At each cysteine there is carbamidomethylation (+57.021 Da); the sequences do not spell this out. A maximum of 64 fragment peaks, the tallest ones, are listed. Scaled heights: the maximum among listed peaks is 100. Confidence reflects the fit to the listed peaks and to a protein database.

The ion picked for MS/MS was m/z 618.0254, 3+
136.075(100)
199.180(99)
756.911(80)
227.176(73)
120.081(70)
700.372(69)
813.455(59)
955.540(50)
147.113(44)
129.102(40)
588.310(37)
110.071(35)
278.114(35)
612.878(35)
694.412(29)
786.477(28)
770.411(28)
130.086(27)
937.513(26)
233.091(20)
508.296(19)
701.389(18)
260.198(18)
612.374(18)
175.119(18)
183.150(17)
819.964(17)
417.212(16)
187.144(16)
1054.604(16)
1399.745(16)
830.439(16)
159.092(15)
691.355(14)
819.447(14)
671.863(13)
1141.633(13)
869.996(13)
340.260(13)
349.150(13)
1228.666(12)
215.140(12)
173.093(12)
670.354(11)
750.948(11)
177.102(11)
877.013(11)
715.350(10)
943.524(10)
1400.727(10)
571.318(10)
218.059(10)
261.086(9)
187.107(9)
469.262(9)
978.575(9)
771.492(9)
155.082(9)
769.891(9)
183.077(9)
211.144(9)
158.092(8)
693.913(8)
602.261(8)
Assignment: LLIIGNSSVGKTSFLFR (0.40) / ILIIGNSSVGKTSFLFR (0.40) / LLLIGNSSVGKTSFLFR (0.15)
Leucine and isoleucine cannot be told apart here.
Observed mass: 1851.054 Da
Peak labels for the first candidate: 120.08 (imm F), 158.09 (y1-NH3), 175.12 (y1), 187.11 (int SV), 199.18 (a2), 227.18 (b2), 340.26 (b3), 469.26 (y8-H2O²⁺), 571.32 (y10²⁺), 671.86 (y12²⁺), 691.36 (y13-H2O²⁺), 694.41 (b7-NH3), 700.37 (y13²⁺), 756.91 (y14²⁺), 770.41 (y6), 813.46 (y15²⁺), 870.00 (y16²⁺), 937.51 (y8-H2O), 955.54 (y8), 1054.60 (y9), 1141.63 (y10), 1228.67 (y11), 1399.75 (y13)

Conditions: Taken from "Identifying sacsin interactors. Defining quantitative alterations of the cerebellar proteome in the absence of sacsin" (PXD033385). The study's record names Homo sapiens and Mus musculus. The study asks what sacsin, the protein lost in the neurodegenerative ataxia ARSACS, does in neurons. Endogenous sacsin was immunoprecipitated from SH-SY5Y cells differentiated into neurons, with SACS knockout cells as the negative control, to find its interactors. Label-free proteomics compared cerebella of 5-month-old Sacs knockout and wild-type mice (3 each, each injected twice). The protease here was trypsin. Method used for fragmentation: HCD.